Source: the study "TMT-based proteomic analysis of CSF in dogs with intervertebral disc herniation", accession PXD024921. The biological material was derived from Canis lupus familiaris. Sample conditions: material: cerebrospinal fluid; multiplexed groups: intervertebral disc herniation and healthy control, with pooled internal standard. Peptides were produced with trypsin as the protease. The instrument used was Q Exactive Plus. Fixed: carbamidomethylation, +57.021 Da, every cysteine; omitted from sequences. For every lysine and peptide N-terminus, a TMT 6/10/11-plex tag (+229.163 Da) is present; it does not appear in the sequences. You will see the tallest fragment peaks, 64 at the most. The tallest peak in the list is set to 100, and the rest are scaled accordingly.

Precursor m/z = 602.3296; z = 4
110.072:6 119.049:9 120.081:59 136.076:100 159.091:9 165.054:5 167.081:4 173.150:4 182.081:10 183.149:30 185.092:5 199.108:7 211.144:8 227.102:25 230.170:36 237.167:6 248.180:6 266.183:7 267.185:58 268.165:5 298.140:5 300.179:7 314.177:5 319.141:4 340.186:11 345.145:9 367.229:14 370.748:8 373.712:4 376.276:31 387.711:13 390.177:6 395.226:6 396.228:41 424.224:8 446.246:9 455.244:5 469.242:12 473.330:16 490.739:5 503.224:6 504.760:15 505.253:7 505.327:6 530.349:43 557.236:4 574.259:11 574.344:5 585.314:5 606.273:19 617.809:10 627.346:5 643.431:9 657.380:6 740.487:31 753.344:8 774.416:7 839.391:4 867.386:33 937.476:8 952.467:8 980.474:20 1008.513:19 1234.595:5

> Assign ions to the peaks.
mz,ion
376.276,y1
473.330,y2
237.167,y2^2+
530.349,y3
643.431,y4
740.487,y5
370.748,y5^2+
446.246,b2
606.273,b3
753.344,b4
867.386,b5
980.474,b6
839.391,a5
268.165,internal PIG
319.141,internal FGN
390.177,internal FGNA
503.224,internal PSFGN
574.259,internal PSFGNA
120.081,immonium F
230.170,whole tag

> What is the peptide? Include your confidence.
* TDCFNLPSFGNAIPIGPK, probability 99%

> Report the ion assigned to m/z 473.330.
Peak m/z 473.330 -> y2: the last 2 residues (PK), charge 1+.